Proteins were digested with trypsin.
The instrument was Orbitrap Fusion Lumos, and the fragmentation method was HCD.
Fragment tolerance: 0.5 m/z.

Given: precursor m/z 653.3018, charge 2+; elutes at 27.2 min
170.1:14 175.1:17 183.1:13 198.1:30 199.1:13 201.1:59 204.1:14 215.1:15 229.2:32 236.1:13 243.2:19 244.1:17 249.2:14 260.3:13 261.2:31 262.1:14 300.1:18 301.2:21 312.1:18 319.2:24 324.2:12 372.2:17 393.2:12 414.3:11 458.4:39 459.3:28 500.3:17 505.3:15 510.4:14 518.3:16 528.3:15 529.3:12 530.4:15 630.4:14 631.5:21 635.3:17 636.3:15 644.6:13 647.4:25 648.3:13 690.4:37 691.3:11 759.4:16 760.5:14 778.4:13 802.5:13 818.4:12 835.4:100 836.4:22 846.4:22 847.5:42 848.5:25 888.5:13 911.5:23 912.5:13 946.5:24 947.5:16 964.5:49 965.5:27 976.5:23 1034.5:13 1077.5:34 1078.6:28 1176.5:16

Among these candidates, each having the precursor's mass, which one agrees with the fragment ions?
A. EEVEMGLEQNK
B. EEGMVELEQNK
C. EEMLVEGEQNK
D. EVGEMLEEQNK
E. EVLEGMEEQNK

The peptide is EVLEGMEEQNK (E). Matched fragment ions of the b and y series: 4 for A, 5 for B, 4 for C, 9 for D and 11 for E.

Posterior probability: 0.99
Fragment matches:
835.4,y7
201.1,a2
964.5,y8
1077.5,y9
229.2,b2
261.2,y2
1078.6,y9 iso1
965.5,y8 iso1
647.4,y5
946.5,y8-18
836.4,y7 iso1
243.2,y2-18
500.3,y4-18 or a5
947.5,y8-18 iso1
518.3,y4
528.3,b5
510.4,b5-18
644.6,prec-18^2
648.3,y5 iso1
778.4,y6
324.2,b3-18
818.4,y7-17